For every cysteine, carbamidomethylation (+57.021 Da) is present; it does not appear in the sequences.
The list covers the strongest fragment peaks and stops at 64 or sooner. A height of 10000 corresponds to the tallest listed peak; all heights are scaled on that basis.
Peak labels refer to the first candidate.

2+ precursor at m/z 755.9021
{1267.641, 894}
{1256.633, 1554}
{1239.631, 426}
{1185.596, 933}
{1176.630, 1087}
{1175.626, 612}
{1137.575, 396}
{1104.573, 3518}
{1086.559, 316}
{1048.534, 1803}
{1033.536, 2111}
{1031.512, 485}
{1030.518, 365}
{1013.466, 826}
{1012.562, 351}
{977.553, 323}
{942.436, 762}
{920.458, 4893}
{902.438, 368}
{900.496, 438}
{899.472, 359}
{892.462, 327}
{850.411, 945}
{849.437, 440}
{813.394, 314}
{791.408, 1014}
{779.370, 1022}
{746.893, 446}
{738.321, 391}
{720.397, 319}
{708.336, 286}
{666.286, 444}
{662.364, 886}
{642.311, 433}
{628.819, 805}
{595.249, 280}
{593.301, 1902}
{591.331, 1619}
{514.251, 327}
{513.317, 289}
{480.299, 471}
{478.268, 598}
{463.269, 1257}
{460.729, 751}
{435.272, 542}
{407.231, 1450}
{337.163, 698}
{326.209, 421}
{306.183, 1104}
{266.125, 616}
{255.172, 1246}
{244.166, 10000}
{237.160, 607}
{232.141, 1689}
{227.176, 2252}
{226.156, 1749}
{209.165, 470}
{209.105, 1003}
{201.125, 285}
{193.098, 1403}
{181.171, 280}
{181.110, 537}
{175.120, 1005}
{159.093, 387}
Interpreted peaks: y2 = 244.166; b8 = 920.458; b10 = 1104.573; a2 = 227.176; b9 = 1033.536; y10^2 = 593.301; y9 = 1048.534; y2-18 = 226.156; b5 = 591.331; y11 = 1256.633; y3 = 407.231; b4 = 463.269; b2 = 255.172; b7 = 791.408; int AH = 209.105; y10 = 1185.596; b11 = 1267.641; b6 = 662.364; y11^2 = 628.819; b8^2 = 460.729; int AHQ = 337.163; int HQ = 266.125; b2-18 = 237.160; y4 = 478.268; a4 = 435.272; int AH-28 = 181.110; y9-17 = 1031.512; precursor-18^2 = 746.893; y7 = 849.437; b3 = 326.209; b8-18 = 902.438; y9-18 = 1030.518; a8 = 892.462; y6 = 720.397; b10-18 = 1086.559
Top hit: [+42.0106]-IVAHQAEEIAYPK (80%) or anything else (20%)
Precursor neutral mass: 1509.790 Da

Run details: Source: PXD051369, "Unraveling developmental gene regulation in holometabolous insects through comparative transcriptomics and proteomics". The sample comes from Bombyx mori. Sample details: material: whole animal; time: pupa, day 3 post-pupation; stage: pupa. Proteins were subjected to digestion with trypsin. Precursors were fragmented using HCD; instrument: Orbitrap Exploris 480.